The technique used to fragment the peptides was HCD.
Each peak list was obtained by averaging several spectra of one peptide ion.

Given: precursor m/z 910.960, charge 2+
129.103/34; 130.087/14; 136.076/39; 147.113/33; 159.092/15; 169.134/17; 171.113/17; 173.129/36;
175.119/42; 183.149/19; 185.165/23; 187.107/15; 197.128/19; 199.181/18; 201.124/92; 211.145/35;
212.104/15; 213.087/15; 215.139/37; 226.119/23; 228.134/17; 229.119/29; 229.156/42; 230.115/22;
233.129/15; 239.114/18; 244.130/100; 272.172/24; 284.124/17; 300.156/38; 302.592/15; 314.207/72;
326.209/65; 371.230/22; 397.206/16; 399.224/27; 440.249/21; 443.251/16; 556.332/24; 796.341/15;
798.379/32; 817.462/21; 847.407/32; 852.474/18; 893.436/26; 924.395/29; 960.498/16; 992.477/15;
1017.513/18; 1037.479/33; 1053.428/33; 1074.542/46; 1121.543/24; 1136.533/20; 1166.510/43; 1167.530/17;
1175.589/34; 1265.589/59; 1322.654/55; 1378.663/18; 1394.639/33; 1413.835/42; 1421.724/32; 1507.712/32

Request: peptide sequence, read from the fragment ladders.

The precursor's neutral mass is 1819.905 Da, given m/z 910.960 and charge 2+.

Stepping through the y ions from the C-terminus, beginning from water plus a proton (19.018):
y1 147.113: +128.095 = K
y? 796.341: +649.228 = an unresolved gap
y? 924.395: +128.054 = Q
y? 1053.428: +129.033 = E
y? 1166.510: +113.082 = L/I
y? 1265.589: +99.079 = V
y? 1394.639: +129.050 = E
y? 1507.712: +113.073 = L/I
Last y -> MH+ (whole peptide): 313.20 = an unresolved gap

b ions in order from the N-terminus, measured from a proton (1.007):
b2 201.124: +200.117 = perhaps L/I + S, or T + V (order unknown)
b3 314.207: +113.083 = L/I
b5 556.332: +242.125 = perhaps E + L/I, or K + N (order unknown)

That gives (200.117 Da)LLEVLEQ(649.228 Da)K; these steps do not settle the rest. Any L could be I.

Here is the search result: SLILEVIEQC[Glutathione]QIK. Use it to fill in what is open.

- SL: calculated 200.116, observed 200.117
- C[Glutathione]QI: calculated 649.220, observed 649.228
Whole peptide: calculated 1819.906 Da, measured 1819.905.

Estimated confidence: 99%
Assigned peaks:
ion	m/z
y1-H2O	129.103
y1-NH3	130.087
y1	147.113
a2	173.129
b2	201.124
b3	314.207
y3-NH3	371.230
b5	556.332
y4	796.341
y5	924.395
y6	1053.428
y7	1166.510
y7 M+1	1167.530
y8	1265.589
y9	1394.639
y10	1507.712